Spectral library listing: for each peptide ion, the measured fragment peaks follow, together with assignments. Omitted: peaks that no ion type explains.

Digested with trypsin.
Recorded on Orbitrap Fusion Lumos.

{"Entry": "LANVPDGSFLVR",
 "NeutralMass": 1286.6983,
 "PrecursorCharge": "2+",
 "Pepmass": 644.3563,
 "mzs": [157.133,175.119,185.128,186.087,186.123,214.118,285.156,292.128,299.171,370.244,398.239,617.288,678.391,793.418,872.460,873.448,890.470,989.539,1103.580,1174.614],
 "intensities": [4,3,9,3,9,2,1,2,32,9,3,1,19,5,1,2,100,4,4,2],
 "label": ["a2","y1","b2","internal AN","internal NV-CO","internal NV","internal ANV","internal GSF","b3","y3-NH3","b4","internal PDGSFL","y6","y7","y8-H2O","y8-NH3","y8","y9","y10","y11"]}
Estimated confidence: 99%

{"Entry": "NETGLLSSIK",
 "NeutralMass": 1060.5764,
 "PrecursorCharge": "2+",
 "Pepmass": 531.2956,
 "mzs": [102.055,129.102,130.086,147.113,159.076,173.128,201.123,216.097,226.082,227.066,242.185,244.092,254.147,260.196,272.160,327.128,328.115,345.140,347.228,385.244,416.251,434.260,529.333,547.344,660.428,717.449,800.486,818.496,929.522,947.537],
 "intensities": [11,5,4,11,1,1,2,43,21,5,1,32,2,7,6,2,3,6,15,3,2,34,2,37,11,64,11,100,2,6],
 "label": ["E immonium","y1-H2O","y1-NH3","y1","internal TG","internal LS-CO","internal LS","a2","b2-H2O","b2-NH3","y2-H2O","b2","internal TGL-H2O","y2","internal TGL","b3-H2O","b3-NH3","b3","y3","internal TGLL","y4-H2O","y4","y5-H2O","y5","y6","y7","y8-H2O","y8","y9-H2O","y9"]}
Estimated confidence: 99%